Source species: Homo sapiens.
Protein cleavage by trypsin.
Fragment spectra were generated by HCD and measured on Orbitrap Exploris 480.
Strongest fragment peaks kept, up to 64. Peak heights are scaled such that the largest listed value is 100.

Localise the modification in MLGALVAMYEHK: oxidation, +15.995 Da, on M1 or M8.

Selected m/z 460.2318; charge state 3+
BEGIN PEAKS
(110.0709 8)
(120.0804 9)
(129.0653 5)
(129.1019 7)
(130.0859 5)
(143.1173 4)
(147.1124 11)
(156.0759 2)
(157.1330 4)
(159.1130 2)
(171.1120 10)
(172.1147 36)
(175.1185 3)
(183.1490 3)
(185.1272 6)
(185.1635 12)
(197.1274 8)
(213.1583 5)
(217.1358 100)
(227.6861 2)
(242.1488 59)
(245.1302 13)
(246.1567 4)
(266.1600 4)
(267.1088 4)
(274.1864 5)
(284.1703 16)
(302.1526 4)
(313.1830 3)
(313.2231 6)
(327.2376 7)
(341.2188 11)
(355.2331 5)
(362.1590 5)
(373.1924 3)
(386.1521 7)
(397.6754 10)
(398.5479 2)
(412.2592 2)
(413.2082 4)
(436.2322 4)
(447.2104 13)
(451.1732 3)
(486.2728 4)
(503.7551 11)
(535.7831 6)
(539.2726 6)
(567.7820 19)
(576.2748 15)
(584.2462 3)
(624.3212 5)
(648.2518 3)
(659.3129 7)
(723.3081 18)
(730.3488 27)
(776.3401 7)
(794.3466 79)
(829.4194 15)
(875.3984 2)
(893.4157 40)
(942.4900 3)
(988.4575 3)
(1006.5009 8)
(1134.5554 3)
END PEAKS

Site: M8. Peptide: MLGALVAM[Oxidation]YEHK. The assignment to M8 agrees with y10(2+) at 567.7820, y6 at 794.3466 and y7 at 893.4157, while the assignment to M1 does not.

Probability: 0.99
Peak annotations: 217.14 = a2, 794.35 = y6, 242.15 = int LGA, 893.42 = y7, 730.35 = y6-CH4SO, 567.78 = y10(2+), 723.31 = y5, 284.17 = y2, 576.27 = y4, 829.42 = y7-CH4SO, 447.21 = y7(2+), 245.13 = b2, 185.16 = int LV-CO, 503.76 = y8(2+), 341.22 = int GALV, 147.11 = y1, 171.11 = int LG, 397.68 = y6(2+), 110.07 = imm(H), 1006.50 = y8, 129.10 = y1-H2O, 776.34 = y6-H2O, 659.31 = y5-CH4SO, 535.78 = y10-CH4SO(2+), 539.27 = y9(2+), 185.13 = int AL, 355.23 = int LGAL, 624.32 = y11(2+), 130.09 = y1-NH3, 362.16 = y5(2+), 129.07 = int GA, 213.16 = int LV, 413.21 = y3, 157.13 = int AL-CO, 143.12 = int LG-CO, 266.16 = y2-H2O, 486.27 = b5, 302.15 = b3, 267.11 = int EH, 373.19 = b4, 1134.56 = y10, 875.40 = y7-H2O